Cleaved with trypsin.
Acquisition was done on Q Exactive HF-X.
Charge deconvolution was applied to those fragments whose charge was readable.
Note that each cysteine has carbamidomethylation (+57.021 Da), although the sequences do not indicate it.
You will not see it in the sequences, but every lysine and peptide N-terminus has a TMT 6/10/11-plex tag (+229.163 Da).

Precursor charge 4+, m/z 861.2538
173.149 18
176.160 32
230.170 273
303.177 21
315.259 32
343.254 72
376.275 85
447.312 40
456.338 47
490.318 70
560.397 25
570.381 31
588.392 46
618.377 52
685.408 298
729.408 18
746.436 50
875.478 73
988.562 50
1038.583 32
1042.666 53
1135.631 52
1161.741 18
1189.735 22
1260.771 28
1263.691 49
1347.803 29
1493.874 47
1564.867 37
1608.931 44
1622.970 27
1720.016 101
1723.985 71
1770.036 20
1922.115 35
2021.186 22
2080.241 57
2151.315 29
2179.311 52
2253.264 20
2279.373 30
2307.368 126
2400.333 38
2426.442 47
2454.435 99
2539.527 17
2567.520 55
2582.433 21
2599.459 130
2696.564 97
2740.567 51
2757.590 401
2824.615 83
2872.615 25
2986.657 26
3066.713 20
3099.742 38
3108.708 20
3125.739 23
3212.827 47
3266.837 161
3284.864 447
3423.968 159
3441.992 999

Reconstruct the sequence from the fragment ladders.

For the precursor at m/z 861.2538 in charge state 4+, the neutral mass is 3440.986 Da.

We read the y series from the C-terminus, starting from water plus a proton (19.018):
y1 376.275: +357.257 = K(+229.16)
y2 490.318: +114.043 = N
y3 618.377: +128.059 = Q
y4 746.436: +128.059 = Q
y5 875.478: +129.042 = E
y6 988.562: +113.084 = L/I
y7 1135.631: +147.069 = F
y8 1263.691: +128.060 = Q
y10 1720.016: +456.325 = maybe K(+229.16) + V; order not shown
y 2253.264: +533.248 = an unresolved gap
y 2400.333: +147.069 = F
y 2757.590: +357.257 = K(+229.16)
y 2872.615: +115.025 = tentatively D
y 2986.657: +114.042 = N
y 3099.742: +113.085 = L/I
Step from the final y ion to the whole peptide (MH+): 342.25 = L/I with the terminal +229.16

b ions: N-terminus first, starting mass one proton (1.007):
b1 343.254: +342.247 = L/I with the terminal +229.16
b2 456.338: +113.084 = L/I
b3 570.381: +114.043 = N
b4 685.408: +115.027 = tentatively D
b5 1042.666: +357.258 = K(+229.16)
b6 1189.735: +147.069 = F
b7 1260.771: +71.036 = A
b8 1347.803: +87.032 = S
b 2080.241: +732.438 = an unresolved gap
b 2179.311: +99.070 = V
b 2307.368: +128.057 = Q
b 2454.435: +147.067 = F
b 2567.520: +113.085 = L/I
b 2696.564: +129.044 = E
b 2824.615: +128.051 = Q
b 3066.713: +242.098 = maybe N + Q; order not shown
Delta mass, final b ion to full peptide (MH+ minus water): 357.27 = K(+229.16)

b 1347.803 plus y 1720.016 differs from the neutral mass plus two protons by 375.18 = an unresolved gap
b 2080.241 plus y 1720.016 differs from the neutral mass plus two protons by 357.26 = K(+229.16)

Putting the steps together: LLN<115.027>KFAS<375.18>KVQFLEQQNK. This is not a full sequence. Each L may be isoleucine.

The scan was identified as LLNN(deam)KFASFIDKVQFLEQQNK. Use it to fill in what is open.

115.027: N(deam), 115.027 by calculation
375.18: FID, 375.179 by calculation
The peptide's calculated mass is 3440.984 Da.

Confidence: 98%
Fragment matches:
- 230.170: intact tag
- 315.259: a1+
- 343.254: b1+
- 376.275: y1+
- 456.338: b2+
- 490.318: y2+
- 570.381: b3+
- 618.377: y3+
- 685.408: b4+
- 729.408: y4-NH3+
- 746.436: y4+
- 875.478: y5+
- 988.562: y6+
- 1042.666: b5+
- 1135.631: y7+
- 1161.741: a6+
- 1189.735: b6+
- 1260.771: b7+
- 1263.691: y8+
- 1347.803: b8+
- 1720.016: y10+
- 2080.241: b12+
- 2151.315: a13+
- 2179.311: b13+
- 2253.264: y15+
- 2279.373: a14+
- 2307.368: b14+
- 2400.333: y16+
- 2426.442: a15+
- 2454.435: b15+
- 2539.527: a16+
- 2567.520: b16+
- 2696.564: b17+
- 2740.567: y17-NH3+
- 2757.590: y17+
- 2824.615: b18+
- 2872.615: y18+
- 2986.657: y19+
- 3066.713: b20+
- 3099.742: y20+
- 3441.992: prec+